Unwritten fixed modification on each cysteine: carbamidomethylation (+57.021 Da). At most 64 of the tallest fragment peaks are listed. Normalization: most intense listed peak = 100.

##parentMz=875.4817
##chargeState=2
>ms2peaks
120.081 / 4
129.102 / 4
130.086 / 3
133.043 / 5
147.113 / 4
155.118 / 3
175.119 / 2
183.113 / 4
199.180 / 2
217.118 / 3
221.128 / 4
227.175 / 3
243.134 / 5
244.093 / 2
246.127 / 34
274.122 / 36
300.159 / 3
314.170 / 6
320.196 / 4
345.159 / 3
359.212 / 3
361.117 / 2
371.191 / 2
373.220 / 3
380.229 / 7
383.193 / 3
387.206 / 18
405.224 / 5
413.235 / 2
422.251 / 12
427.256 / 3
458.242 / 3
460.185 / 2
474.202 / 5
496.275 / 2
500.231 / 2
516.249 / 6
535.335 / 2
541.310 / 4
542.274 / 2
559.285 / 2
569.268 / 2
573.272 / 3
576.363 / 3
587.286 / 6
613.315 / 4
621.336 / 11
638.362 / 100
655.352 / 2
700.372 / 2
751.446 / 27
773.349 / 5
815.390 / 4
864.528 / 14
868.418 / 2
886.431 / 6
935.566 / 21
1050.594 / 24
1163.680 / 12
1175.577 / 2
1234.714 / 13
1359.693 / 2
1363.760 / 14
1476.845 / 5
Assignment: CLIEALDAILPPARPT - very strong
Molecular formula: C78H132N20O23S | Theoretical neutral mass: 1748.9495 Da | Precursor mass error: -0.4 ppm | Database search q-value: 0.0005 | Neutral mass: 1748.949 Da | Peptide ends: one end was not made by the enzyme
Fragment annotation: 638.362 is y6, 274.122 is b2, 246.127 is a2, 751.446 is y7, 1050.594 is y10, 935.566 is y9, 387.206 is b3, 1363.760 is y13, 864.528 is y8, 1234.714 is y12, 422.251 is PPAR internal, 1163.680 is y11, 621.336 is y6-NH3, 886.431 is b8, 314.170 is IEA internal, 516.249 is b4, 587.286 is b5, 1476.845 is y14, 133.043 is a1, 243.134 is IE internal, 541.310 is y5, 815.390 is b7, 427.256 is LIEA internal, 227.175 is LI internal, 359.212 is a3, 373.220 is y3, 217.118 is y2, 700.372 is b6, 199.180 is LI-CO internal, 371.191 is ALDA internal, 569.268 is b5-H2O, 868.418 is b8-H2O

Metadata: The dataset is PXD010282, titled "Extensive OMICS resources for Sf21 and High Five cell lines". Species listed for the study: Spodoptera frugiperda and Trichoplusia ni. Recorded for this sample: strain: Sf21; material: cells; extract: tryptic peptides, high pH reversed-phase prefractionated; method: MaxQuant Andromeda peak list, HCD FTMS. Digestion enzyme: trypsin. Processing: isotope clusters collapsed and converted to charge 1; other peaks left as measured.